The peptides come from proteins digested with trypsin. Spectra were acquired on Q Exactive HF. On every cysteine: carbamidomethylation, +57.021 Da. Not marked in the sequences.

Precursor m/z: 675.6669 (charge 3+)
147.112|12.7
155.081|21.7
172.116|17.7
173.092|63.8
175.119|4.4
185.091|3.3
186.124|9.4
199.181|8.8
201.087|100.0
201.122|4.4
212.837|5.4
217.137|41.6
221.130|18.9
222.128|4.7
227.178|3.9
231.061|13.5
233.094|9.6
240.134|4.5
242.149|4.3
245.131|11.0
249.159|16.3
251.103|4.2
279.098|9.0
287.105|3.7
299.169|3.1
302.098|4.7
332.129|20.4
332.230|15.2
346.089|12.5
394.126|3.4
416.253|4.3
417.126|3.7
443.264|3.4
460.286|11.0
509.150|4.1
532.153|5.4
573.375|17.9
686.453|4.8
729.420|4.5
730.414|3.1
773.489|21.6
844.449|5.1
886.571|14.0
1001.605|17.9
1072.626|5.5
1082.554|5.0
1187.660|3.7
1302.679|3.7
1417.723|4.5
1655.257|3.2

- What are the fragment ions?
  * 201.087 = b2
* 173.092 = a2
* 217.137 = internal ML-CO
* 773.489 = y7
* 332.129 = b3
* 573.375 = y5
* 1001.605 = y9
* 332.230 = y3
* 886.571 = y8
* 231.061 = internal DD
* 147.112 = y1
* 346.089 = internal DDD
* 460.286 = y4
* 245.131 = internal ML
* 186.124 = internal GK
* 279.098 = internal YD
* 199.181 = internal II-CO
* 1072.626 = y10
* 686.453 = y6
* 302.098 = internal DDA
* 1417.723 = y13
* 201.122 = internal LS
* 242.149 = internal IQ
* 251.103 = internal YD-CO
* 509.150 = internal YDDD
* 227.178 = internal II
* 417.126 = internal DDDA
* 1187.660 = y11
* 1302.679 = y12
* 443.264 = y4-NH3
* 394.126 = internal YDD
* 299.169 = internal IQG

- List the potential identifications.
  AEMLYDDDADLSIIQGKK, very strong, 99%